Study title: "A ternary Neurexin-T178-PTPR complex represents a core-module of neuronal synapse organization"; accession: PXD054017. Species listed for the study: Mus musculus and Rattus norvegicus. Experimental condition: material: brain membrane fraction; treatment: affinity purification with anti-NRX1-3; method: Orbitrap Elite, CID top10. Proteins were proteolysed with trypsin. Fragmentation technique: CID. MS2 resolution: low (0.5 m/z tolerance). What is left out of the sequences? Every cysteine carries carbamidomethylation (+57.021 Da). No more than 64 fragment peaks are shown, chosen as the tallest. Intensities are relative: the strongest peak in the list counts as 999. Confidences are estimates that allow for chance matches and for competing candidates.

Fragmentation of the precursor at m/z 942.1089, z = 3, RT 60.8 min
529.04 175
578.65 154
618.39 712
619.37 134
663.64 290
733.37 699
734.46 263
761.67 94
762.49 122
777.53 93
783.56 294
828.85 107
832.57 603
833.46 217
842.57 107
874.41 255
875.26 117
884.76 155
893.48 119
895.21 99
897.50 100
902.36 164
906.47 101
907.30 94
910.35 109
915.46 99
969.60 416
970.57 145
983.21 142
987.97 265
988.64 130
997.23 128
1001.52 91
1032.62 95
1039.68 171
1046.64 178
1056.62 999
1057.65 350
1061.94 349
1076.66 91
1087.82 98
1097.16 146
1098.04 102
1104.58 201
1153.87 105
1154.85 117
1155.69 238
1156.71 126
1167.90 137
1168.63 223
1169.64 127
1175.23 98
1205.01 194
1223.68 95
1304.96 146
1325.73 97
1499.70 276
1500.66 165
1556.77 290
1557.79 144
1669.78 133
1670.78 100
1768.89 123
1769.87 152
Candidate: [Formyl]-FVSDERYNESEDGLVSHVDGSVISR (25%); alternatively FVS[Formyl]DERYNESEDGLVSHVDGSVISR (10%)
Too few site-determining ions to place the modification firmly.
Neutral mass: 2823.305 Da
Interpreted peaks under the best match: 618.39: y(6) | 733.37: y(7) +D | 832.57: y(8) +V | 969.60: y(9) +H | 1056.62: y(10) +S | 529.04: y(10)++ | 1155.69: y(11) +V | 578.65: y(11)++ | 663.64: y(13)++ +GL | 828.85: y(16)++ +SED | 893.48: y(17)++ +E | 762.49: b(6) | 1168.63: b(9) +YNE | 1499.70: b(12) +SED | 1556.77: b(13) +G | 1669.78: b(14) +L | 1768.89: b(15) +V | 997.23: b(17)++ +SH | 1046.64: b(18)++ +V | 987.97: b(17)-H2O++ | 897.50: a(7) | 1039.68: b(8) or y(10)-NH3 | 619.37: y(6) iso1 | 734.46: y(7) iso1 | 833.46: y(8) iso1 | 970.57: y(9) iso1 | 1057.65: y(10) iso1 | 1156.71: y(11) iso1 | 1169.64: b(9) iso1 | 1500.66: b(12) iso1 | 1557.79: b(13) iso1 | 1670.78: b(14) iso1 | 1769.87: b(15) iso1